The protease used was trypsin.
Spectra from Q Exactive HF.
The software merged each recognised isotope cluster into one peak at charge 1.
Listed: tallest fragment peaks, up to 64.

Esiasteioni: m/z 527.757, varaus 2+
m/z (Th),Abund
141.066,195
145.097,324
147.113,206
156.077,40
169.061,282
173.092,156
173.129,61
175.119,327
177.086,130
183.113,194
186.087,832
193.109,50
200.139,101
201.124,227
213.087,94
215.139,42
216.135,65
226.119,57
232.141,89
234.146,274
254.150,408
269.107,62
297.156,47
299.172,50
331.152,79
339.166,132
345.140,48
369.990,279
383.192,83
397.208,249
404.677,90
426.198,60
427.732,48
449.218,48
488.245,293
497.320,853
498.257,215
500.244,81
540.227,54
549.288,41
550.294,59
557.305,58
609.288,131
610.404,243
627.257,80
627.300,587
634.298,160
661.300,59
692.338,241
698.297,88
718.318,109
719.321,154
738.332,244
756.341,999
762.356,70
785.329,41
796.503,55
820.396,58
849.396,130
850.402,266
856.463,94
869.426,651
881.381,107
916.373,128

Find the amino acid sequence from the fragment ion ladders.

The precursor has m/z 527.757 and charge 2+, which gives a neutral mass of 1053.499 Da.

y ladder, starting at 19.018 for water plus a proton, read from the C-terminus:
y1 147.113: +128.095 = K
y2 234.146: +87.033 = S
y3 397.208: +163.062 = Y
y4 498.257: +101.049 = T
y5 627.300: +129.043 = E
y6 756.341: +129.041 = E
y7 869.426: +113.085 = L/I
Beyond the last y ion, up to the whole peptide (MH+): 185.08 = possibly A + N, or G + Q (order not shown)

The b series is read from the N-terminus and starts from a proton (1.007):
b2 186.087: +185.080 = possibly A + N, or G + Q (order not shown)
b3 299.172: +113.085 = L/I

These singly charged ions give only part of the sequence: [gap 185.080]LEETYSK. Read L as L or I.

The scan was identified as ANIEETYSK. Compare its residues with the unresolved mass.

AN accounts for the 185.080 gap (calc. 185.080).
Calculated mass 1053.498 Da; observed 1053.499 Da.

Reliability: confident, 99%
Peak labels:
y1: 147.113
y2: 234.146
y3: 397.208
y4: 498.257
y5: 627.300
y6: 756.341
y7: 869.426
b2: 186.087
b3: 299.172
y2-H2O: 216.135
y5-H2O: 609.288
y6-H2O: 738.332
b2-NH3: 169.061
b5-NH3: 540.227